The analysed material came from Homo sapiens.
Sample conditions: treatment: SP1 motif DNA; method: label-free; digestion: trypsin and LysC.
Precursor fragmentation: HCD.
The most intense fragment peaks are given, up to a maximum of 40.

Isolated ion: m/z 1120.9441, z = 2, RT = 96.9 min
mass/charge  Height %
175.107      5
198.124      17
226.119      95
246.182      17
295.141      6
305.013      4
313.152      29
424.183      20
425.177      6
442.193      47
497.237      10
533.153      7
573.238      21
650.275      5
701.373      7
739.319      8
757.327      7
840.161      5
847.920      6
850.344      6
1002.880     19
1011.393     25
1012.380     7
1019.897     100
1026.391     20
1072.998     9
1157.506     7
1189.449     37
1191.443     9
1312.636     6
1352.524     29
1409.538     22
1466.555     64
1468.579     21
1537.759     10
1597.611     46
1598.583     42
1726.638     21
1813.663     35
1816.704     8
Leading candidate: TTPQSEMGGYYC[+57.0215]N[+0.9840]VC[+57.0215]DC[+57.0215]VV
ID confidence: fairly high
Molecular formula: C91H137N23O35S4; Calculated monoisotopic mass: 2239.8530 Da; Share of listed intensity explained: 37%; Cleavages seen: 8 of 18; Protein match: Zinc finger matrin-type protein 2 (ZMAT2, Q96NC0); Protein positions: 71-89; Protein's organism: Homo sapiens
Ions assigned: 1026.391 y8, 1189.449 y9, 1352.524 y10, 1409.538 y11, 1466.555 y12, 1597.611 y13, 1726.638 y14, 1813.663 y15, 497.237 b5-H2O, 757.327 b7-H2O, 175.107 a2, 573.238 int(PQSEM)